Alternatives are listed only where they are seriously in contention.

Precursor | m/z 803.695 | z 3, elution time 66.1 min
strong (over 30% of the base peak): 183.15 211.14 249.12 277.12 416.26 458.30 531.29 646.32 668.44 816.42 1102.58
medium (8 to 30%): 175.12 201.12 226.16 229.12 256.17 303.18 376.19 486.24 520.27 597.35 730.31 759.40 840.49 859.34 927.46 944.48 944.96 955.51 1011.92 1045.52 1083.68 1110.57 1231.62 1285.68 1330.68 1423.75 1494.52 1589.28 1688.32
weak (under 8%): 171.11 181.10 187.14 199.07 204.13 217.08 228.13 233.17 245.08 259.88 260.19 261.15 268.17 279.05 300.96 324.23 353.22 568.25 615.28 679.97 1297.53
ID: GVVPLMGSEDEC[+45.9877]TTQGLDDLGAR
Confidence in the match: high, 99%
Modified residues: methylthio (MMTS) blocking on C12
Molecular formula: C97H161N27O38S3
Intensity explained: 36%
Cleavages seen: 12 of 22
Source protein: Fructose-bisphosphate aldolase (LOC103518844, A0A1S3DJC1)
Protein's organism: Diaphorina citri
Measured neutral mass: 2408.063 Da
Explained peaks: 175.12 -> y(1), 303.18 -> y(3), 416.26 -> y(4), 531.29 -> y(5), 646.32 -> y(6), 759.40 -> y(7), 816.42 -> y(8), 944.48 -> y(9), 1045.52 -> y(10), 256.17 -> b(3), 353.22 -> b(4), 597.35 -> b(6), 927.46 -> y(9)-NH3, 486.24 -> internal-PLMGS, 615.28 -> internal-PLMGSE
Probable second peptide in the scan: FEVEFDGDPLPTIK/2 at m/z 803.90, with 260.19 -> y(2), 277.12 -> b(2), 376.19 -> b(3), 458.30 -> y(4), 668.44 -> y(6), 955.51 -> y(9), 1102.58 -> y(10), 1231.62 -> y(11)

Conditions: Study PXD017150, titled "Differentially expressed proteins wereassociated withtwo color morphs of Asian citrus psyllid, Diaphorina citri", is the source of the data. Material from Diaphorina citri was analysed. Whole psyllids cryoground, TCA/acetone precipitation, urea/TEAB resuspension, DTT reduction, MMTS alkylation, trypsin digestion, MCX SPE cleanup; LC-MS/MS on a Q Exactive. The digestion used trypsin. The measurements were made on Q Exactive.